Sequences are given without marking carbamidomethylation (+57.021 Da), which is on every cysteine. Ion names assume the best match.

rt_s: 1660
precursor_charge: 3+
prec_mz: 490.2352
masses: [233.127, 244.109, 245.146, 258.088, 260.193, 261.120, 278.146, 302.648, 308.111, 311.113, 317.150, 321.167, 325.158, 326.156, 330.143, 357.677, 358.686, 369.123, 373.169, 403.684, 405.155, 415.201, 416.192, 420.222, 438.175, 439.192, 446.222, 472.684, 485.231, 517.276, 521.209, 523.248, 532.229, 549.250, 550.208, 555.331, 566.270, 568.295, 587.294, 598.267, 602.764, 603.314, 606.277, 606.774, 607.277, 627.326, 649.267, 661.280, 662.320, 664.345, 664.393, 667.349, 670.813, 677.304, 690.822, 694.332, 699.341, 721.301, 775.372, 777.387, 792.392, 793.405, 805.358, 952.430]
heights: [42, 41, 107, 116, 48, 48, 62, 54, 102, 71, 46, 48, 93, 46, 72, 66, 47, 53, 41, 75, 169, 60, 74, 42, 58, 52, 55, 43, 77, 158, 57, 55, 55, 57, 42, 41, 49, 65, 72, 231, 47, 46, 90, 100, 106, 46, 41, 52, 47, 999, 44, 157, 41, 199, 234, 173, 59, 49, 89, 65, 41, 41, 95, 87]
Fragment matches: [(260.193, "y(2)"), (664.345, "y(5)"), (792.392, "y(6)"), (952.430, "y(7)"), (606.774, "y(9)^2+"), (670.813, "y(10)^2+"), (699.341, "y(11)^2+"), (517.276, "b(5)"), (677.304, "b(6)"), (805.358, "b(7)"), (775.372, "y(6)-NH3"), (598.267, "y(9)-NH3^2+"), (662.320, "y(10)-NH3^2+"), (690.822, "y(11)-NH3^2+"), (330.143, "b(6)-H2O^2+"), (233.127, "int. PY-CO"), (258.088, "int. PC"), (261.120, "int. PY"), (405.155, "int. PCF"), (607.277, "y(9)^2+ iso1")]
Suggested sequence: AGKPYCQPCFLK (very high)
Elemental formula: C66H101N17O17S2
Theoretical neutral mass: 1467.7003 Da
Precursor error: -11.2 ppm
Backbone bonds with an ion: 7 of 11
Protein match: Transforming growth factor beta-1-induced transcript 1 protein (TGFB1I1, O43294)
Location: 447-458
Species: Homo sapiens
Precursor neutral mass: 1467.684 Da
Order not shown by the fragments: P4-Y5, P8-F10, L11-K12

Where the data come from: The sample material stems from Homo sapiens. Experimental condition: material: esophagogastric junction tissue. Cleaved with trypsin. For these measurements the instrument was autoflex.